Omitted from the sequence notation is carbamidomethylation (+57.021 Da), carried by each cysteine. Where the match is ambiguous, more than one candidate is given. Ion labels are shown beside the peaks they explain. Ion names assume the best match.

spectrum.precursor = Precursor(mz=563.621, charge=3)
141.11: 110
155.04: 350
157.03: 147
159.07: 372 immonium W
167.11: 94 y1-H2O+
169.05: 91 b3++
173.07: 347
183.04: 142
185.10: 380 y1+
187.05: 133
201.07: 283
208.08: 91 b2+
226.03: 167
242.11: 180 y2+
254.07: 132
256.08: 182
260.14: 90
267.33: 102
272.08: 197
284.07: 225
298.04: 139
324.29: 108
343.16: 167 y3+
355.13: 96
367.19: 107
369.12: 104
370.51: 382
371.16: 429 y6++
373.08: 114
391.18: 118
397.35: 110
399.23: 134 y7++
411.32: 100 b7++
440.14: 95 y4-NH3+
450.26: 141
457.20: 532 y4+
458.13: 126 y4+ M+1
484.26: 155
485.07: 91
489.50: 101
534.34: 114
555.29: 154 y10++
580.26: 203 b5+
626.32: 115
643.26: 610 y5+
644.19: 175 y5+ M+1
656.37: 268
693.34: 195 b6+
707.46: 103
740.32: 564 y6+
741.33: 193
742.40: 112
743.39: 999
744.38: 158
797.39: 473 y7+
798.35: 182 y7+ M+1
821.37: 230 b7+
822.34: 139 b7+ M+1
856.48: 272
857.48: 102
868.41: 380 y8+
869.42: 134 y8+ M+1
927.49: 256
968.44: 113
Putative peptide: AK[+8.0142]ENELQAGPWNTGR[+10.0083] (0.99)
Modifications: a heavy SILAC label on K2 and a heavy SILAC label on R15
Calculated mass: 1687.8397 Da
Backbone bonds with an ion: 12 of 14
Protein match: Mitotic checkpoint serine/threonine-protein kinase BUB1 beta (BUB1B, O60566)
Species: Homo sapiens
Precursor neutral mass: 1687.841 Da

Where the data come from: Sample organism: Homo sapiens. The data come from Orbitrap Fusion. MS2 resolution: low (0.5 m/z tolerance).